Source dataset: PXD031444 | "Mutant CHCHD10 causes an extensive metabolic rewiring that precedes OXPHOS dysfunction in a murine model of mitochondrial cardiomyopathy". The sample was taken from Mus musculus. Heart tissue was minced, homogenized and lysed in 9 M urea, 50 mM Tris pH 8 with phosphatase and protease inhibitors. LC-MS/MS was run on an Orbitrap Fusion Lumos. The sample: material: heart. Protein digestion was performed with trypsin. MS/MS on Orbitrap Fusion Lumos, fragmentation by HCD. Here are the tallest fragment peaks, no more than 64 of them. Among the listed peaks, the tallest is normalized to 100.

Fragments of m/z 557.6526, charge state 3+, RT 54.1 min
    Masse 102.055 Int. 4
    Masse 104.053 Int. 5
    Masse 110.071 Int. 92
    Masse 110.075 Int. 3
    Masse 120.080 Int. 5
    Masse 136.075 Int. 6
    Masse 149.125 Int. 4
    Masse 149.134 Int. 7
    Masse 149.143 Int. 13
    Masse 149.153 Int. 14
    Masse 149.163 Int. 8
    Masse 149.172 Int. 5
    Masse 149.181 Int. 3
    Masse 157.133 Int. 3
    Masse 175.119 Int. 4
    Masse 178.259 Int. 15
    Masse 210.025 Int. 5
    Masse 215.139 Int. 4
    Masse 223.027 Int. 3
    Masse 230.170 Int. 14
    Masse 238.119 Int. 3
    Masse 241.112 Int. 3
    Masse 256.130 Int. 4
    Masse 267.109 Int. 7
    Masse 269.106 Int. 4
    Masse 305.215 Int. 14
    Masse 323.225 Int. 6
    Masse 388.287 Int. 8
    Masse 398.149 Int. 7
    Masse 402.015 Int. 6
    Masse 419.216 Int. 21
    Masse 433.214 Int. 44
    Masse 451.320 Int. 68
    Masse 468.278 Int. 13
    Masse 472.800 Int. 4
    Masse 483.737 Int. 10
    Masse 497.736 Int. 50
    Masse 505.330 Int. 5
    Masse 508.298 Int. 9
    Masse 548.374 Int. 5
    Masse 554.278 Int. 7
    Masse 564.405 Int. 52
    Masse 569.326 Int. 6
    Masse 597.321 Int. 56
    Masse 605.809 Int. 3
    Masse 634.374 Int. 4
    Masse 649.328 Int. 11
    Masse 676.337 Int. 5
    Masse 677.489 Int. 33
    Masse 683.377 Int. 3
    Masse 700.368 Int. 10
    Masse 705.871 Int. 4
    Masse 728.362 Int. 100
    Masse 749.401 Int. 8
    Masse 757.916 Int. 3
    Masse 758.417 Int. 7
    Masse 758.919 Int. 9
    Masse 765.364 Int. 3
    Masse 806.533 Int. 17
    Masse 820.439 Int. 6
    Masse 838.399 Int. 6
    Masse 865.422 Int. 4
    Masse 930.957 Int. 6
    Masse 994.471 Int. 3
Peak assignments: 102.055: imm. E | 104.053: imm. M | 110.071: imm. H | 136.075: imm. Y | 241.112: internal-MH-CO | 267.109: internal-HE | 269.106: internal-MH | 305.215: cleaved tag | 398.149: internal-EMH | 433.214: b4²⁺ | 451.320: y1 | 468.278: b1 | 497.736: b5²⁺ | 554.278: b6²⁺ | 564.405: y2 | 569.326: a2 | 597.321: b2 | 677.489: y3 | 700.368: a3 | 728.362: b3 | 806.533: y4 | 865.422: b4 | 994.471: b5
Shortlist:
1. (+304.21)-YEMHELLK(+304.21) [99%]
Elemental formula: C64[13C]14H125N13[15N]4O20S; Monoisotopic mass: 1669.9359 Da; Precursor mass error: +0.1 ppm; Matched intensity: 69%; Backbone bonds with an ion: 7 of 7; Protein match: Protein Z-dependent protease inhibitor (Serpina10, Q8R121); Position in protein: 350-357; Taxon: Mus musculus